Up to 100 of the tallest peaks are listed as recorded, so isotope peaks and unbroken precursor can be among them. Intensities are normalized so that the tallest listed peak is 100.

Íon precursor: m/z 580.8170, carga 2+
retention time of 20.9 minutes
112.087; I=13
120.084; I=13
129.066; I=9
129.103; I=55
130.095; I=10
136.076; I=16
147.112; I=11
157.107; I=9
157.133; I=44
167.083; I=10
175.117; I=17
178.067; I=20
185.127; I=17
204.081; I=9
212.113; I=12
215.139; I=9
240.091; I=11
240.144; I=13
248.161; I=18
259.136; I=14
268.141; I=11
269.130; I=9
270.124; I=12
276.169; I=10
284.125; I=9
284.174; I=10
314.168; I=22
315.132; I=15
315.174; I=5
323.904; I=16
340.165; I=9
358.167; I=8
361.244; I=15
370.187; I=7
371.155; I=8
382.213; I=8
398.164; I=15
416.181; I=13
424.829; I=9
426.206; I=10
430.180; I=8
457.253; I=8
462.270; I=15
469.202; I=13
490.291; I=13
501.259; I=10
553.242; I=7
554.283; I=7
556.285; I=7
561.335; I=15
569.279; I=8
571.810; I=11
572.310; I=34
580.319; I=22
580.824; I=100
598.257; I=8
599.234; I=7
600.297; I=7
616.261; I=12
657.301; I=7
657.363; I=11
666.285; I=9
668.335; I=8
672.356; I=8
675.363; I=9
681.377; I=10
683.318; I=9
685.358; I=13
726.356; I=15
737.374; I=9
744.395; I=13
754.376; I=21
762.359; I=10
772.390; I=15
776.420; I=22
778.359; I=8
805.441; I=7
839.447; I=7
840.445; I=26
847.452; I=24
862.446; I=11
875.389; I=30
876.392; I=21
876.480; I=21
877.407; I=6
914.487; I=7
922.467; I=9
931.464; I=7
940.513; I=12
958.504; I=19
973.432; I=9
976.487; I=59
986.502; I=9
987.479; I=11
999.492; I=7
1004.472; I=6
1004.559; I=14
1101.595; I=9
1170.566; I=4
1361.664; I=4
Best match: AIEATNAEITK
Probability correct: 0.99
Chemical formula: C49H85N13O19 | Precursor mass error: +9.5 ppm | Share of listed intensity explained: 27% | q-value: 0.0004 | Protein: Coiled-coil domain-containing protein 158 (Ccdc158, Q8CDI6) | Organism: Mus musculus | Measured neutral mass: 1159.619 Da | Residues the ladder does not order: A1-I2
What each peak is: 129.10 -> y1-18; 147.11 -> y1; 157.13 -> a2; 185.13 -> b2; 248.16 -> y2; 314.17 -> b3; 315.13 -> internal NAE; 315.17 -> b3 M+1; 361.24 -> y3; 490.29 -> y4; 561.34 -> y5; 571.81 -> precursor-18^2; 600.30 -> b6; 657.36 -> y6-18; 675.36 -> y6; 776.42 -> y7; 847.45 -> y8; 976.49 -> y9

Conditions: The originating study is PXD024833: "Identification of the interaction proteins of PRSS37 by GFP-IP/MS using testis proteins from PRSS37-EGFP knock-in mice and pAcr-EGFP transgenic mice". Taxon: Mus musculus. The sample: material: testis; genotype: pAcr-EGFP transgenic; extract: anti-GFP immunoprecipitation. Protein cleavage by trypsin. Instrument | TripleTOF 5600.